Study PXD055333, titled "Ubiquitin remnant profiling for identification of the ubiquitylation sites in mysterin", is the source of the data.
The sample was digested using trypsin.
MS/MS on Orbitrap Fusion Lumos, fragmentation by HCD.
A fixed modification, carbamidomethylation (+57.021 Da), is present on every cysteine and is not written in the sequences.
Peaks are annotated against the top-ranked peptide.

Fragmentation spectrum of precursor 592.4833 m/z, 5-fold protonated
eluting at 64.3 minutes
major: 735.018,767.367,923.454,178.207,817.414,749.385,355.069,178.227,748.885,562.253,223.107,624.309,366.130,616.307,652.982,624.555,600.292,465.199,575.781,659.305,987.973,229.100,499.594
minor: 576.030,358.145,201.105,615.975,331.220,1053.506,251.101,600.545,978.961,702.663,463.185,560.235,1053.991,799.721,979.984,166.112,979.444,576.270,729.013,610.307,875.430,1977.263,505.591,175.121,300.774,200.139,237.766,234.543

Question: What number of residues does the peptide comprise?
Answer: 24 residues in total.

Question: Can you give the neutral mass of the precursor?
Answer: 2957.380 Da, from (m/z − 1.00728) × 5.

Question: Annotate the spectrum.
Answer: 166.112 (y2++), 175.121 (y1), 201.105 (PM-CO internal), 223.107 (a2), 229.100 (PM internal), 251.101 (b2), 331.220 (y2), 358.145 (PME internal), 366.130 (b3), 465.199 (b4), 499.594 (y11+++), 562.253 (b5), 615.975 (y14+++), 616.307 (y14+++ M+1), 659.305 (b6), 702.663 (y16+++), 735.018 (y17+++), 748.885 (y11++), 749.385 (y11++ M+1), 767.367 (y18+++), 799.721 (y19+++), 817.414 (y12++), 923.454 (y14++), 978.961 (y15-H2O++), 987.973 (y15++), 1053.506 (y16++)

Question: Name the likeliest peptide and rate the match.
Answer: SYDVPPPPMEPDHPFYSNISK(gg)DRR
ID confidence: confident